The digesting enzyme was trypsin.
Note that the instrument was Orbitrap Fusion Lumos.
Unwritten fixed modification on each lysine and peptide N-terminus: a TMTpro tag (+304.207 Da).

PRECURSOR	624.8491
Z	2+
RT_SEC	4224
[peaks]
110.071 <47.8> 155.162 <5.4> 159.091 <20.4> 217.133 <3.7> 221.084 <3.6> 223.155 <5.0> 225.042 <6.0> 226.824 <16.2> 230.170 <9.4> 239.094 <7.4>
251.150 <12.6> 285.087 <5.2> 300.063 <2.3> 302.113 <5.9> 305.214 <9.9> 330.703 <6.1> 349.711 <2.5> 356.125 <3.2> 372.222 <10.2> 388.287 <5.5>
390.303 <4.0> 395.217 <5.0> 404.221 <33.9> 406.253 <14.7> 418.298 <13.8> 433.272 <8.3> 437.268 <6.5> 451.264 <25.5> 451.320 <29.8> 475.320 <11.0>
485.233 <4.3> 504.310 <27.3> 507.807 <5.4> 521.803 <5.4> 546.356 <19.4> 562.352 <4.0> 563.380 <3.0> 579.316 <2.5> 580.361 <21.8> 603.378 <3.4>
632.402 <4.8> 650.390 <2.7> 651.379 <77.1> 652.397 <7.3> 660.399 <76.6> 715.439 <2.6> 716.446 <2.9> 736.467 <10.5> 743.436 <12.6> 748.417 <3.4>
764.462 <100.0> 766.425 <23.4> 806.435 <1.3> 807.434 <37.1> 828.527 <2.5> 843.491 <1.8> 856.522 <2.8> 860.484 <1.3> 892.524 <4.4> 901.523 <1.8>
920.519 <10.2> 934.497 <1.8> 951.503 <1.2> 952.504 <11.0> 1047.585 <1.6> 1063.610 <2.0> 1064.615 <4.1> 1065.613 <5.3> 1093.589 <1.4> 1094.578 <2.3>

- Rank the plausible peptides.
  GAAFLHLTD, good

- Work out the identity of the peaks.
  764.462 b(5), 651.379 b(4), 110.071 immonium H, 504.310 b(3), 451.264 b(6)++, 736.467 a(5), 305.214 cleaved tag, 433.272 b(2), 507.807 b(7)++, 485.233 y(4), 901.523 b(6)
Probable co-eluting peptide: IGANM[+15.9949]IWDAEK (3+), giving 451.320 y(1), 475.320 b(2), 546.356 b(3), 580.361 y(2), 660.399 b(4), 766.425 y(4), 807.434 b(5), 920.519 b(6), 952.504 y(5)